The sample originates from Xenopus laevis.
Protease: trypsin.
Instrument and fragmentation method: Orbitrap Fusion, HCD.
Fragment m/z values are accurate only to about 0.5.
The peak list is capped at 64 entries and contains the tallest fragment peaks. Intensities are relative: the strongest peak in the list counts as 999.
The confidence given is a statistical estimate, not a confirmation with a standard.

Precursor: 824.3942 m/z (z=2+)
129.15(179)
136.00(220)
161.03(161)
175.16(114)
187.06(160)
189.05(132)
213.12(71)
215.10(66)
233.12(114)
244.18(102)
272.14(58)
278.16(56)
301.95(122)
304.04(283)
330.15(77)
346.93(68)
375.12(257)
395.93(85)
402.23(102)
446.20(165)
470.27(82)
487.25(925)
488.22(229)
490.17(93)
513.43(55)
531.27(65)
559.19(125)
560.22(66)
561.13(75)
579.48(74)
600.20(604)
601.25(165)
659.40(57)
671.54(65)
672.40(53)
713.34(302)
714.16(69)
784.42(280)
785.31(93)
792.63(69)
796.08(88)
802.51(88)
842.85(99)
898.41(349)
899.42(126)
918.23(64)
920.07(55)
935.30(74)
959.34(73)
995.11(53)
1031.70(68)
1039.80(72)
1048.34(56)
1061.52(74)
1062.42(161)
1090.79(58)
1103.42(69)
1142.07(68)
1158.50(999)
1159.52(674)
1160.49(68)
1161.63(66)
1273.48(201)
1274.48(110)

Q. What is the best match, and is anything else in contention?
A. GMDADPYNAILPTNR, 0.99

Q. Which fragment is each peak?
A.
1158.50 y10
487.25 y4
1159.52 y10 M+1
600.20 y5
898.41 y8
713.34 y6
304.04 b3
784.42 y7
375.12 b4
488.22 y4 M+1
136.00 imm Y
1273.48 y11
601.25 y5 M+1
161.03 a2
189.05 b2
899.42 y8 M+1
559.19 a6
175.16 y1
1274.48 y11 M+1
490.17 b5
785.31 y7 M+1
796.08 y14++
470.27 y4-NH3
935.30 b9
1061.52 y9
714.16 y6 M+1
531.27 y9++
918.23 b9-NH3
272.14 y2-NH3
1048.34 b10

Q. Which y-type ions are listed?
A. y1, y4, y5, y6, y7, y8, y9, y10, y11 and y14.

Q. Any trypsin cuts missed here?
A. No.